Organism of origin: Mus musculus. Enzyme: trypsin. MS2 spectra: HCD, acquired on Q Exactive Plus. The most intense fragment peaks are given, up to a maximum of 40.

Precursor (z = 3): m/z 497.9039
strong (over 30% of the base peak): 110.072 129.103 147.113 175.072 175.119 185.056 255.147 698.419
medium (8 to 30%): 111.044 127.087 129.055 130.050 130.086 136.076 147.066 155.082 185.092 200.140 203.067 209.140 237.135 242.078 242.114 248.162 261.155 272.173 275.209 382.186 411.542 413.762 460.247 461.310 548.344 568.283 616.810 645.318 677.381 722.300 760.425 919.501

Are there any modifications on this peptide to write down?
None.

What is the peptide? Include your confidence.
DSGPSEGNAESSVKK
Confidence: 99%

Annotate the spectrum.
129.103 (y1-H2O); 175.072 (a2); 147.113 (y1); 185.056 (b2-H2O); 548.344 (y5); 645.318 (y13²⁺); 616.810 (y12²⁺); 130.086 (y1-NH3); 242.078 (b3-H2O); 203.067 (b2); 411.542 (y12³⁺); 275.209 (y2); 677.381 (y6); 461.310 (y4); 460.247 (y9²⁺); 568.283 (y11²⁺); 242.114 (int SGP)